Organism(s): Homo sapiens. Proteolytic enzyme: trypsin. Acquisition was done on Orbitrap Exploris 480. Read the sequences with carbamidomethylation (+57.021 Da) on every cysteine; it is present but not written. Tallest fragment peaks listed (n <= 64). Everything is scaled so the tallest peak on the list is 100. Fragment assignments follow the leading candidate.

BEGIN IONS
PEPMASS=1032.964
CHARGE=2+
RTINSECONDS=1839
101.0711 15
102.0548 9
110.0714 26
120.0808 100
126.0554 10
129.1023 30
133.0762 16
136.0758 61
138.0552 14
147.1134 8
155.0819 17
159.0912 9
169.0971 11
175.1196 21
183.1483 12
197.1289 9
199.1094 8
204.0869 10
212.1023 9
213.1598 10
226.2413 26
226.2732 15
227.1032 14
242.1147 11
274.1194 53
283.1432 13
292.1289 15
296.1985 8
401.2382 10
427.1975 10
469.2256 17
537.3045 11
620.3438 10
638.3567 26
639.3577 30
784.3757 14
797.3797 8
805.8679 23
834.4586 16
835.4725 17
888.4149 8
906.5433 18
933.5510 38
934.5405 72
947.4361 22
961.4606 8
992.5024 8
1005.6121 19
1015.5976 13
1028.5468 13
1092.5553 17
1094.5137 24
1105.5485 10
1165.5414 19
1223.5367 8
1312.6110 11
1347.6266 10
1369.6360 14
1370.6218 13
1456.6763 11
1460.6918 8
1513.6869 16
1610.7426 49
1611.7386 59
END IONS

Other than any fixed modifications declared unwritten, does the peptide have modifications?
No modifications to list.

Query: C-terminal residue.
Arginine [R].

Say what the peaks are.
120.08 imm. F; 136.08 imm. Y; 175.12 y1; 242.11 int PGS; 274.12 b3-H2O; 292.13 b3; 469.23 y3; 784.38 y6; 805.87 y14²⁺; 947.44 y7; 1094.51 y8; 1165.54 y9; 1312.61 y10; 1369.64 y11; 1456.68 y12; 1513.69 y13; 1610.74 y14; 1611.74 y14+i

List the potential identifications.
GSFYPGSGFAFYSLDYMR
Probability: 0.99
Alternatives: none found

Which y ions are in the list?
y1, y3, y6, y7, y8, y9, y10, y11, y12, y13 and y14.